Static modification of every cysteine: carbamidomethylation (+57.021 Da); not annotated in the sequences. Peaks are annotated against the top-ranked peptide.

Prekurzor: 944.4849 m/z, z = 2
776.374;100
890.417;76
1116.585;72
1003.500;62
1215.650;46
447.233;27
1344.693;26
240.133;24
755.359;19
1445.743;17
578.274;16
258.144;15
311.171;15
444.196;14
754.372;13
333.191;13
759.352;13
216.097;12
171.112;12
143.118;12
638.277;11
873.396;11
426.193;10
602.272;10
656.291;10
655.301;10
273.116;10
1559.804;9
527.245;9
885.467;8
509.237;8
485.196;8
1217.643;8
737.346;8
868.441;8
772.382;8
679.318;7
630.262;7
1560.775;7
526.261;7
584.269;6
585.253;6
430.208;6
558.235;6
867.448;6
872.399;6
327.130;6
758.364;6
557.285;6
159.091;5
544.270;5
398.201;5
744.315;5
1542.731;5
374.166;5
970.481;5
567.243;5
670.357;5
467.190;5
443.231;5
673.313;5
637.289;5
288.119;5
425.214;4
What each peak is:
333.191  y2
447.233  y3
578.274  y4
679.318  y5
776.374  y6
890.417  y7
1003.500  y8
1116.585  y9
1215.650  y10
1344.693  y11
1445.743  y12
171.112  b2
258.144  b3
544.270  b6
673.313  b7
772.382  b8
885.467  b9
430.208  y3-17
758.364  y6-18
759.352  y6-17
872.399  y7-18
873.396  y7-17
240.133  b3-18
311.171  b4-18
425.214  b5-18
426.193  b5-17
526.261  b6-18
527.245  b6-17
655.301  b7-18
656.291  b7-17
754.372  b8-18
755.359  b8-17
867.448  b9-18
868.441  b9-17
143.118  a2
216.097  int. NT
273.116  int. SAN
374.166  int. SANT
159.091  W immonium
Best match: GLSANTEVIINPTMNWK (confidence 99%)
Formula: C83H134N22O26S
Precursor mass error: -0.4 ppm
Bond coverage: 13 of 16
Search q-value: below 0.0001
Measured neutral mass: 1886.955 Da

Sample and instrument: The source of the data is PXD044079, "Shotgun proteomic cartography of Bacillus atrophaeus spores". Sampled organism(s): Bacillus atrophaeus ATCC 9372. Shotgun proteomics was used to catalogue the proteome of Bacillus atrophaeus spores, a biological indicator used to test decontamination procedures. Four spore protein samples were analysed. Sample conditions: strain: ATCC 9372; material: spores; extract: SDS-PAGE single band, trypsin digest. Proteins were proteolysed with trypsin. Which instrument? Q Exactive HF.